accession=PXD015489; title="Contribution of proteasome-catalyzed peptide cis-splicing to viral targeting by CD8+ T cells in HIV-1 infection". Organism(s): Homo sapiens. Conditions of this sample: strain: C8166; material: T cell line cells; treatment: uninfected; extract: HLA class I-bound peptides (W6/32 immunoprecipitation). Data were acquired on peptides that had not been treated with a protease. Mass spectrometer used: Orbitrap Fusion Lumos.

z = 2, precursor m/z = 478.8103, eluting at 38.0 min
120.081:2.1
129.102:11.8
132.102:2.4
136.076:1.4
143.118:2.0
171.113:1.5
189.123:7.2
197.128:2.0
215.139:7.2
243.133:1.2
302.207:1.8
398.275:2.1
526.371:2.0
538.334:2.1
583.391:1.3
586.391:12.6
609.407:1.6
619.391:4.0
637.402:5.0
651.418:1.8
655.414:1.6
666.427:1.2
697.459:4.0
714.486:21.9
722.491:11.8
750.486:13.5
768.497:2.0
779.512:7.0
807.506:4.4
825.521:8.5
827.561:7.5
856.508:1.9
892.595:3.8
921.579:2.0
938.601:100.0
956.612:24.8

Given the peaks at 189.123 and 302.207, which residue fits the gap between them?
The residue mass of leucine or isoleucine (L/I) is 113.084, which matches the gap of 113.084.

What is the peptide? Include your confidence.
#1 ELKGKVLGL	high

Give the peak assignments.
m/z 132.102: y1
m/z 189.123: y2
m/z 302.207: y3
m/z 586.391: y6
m/z 714.486: y7
m/z 243.133: b2
m/z 655.414: b6
m/z 768.497: b7
m/z 825.521: b8
m/z 171.113: y2-18
m/z 697.459: y7-17
m/z 538.334: b5-18
m/z 637.402: b6-18
m/z 750.486: b7-18
m/z 807.506: b8-18
m/z 215.139: a2
m/z 956.612: precursor
m/z 398.275: internal-GKVL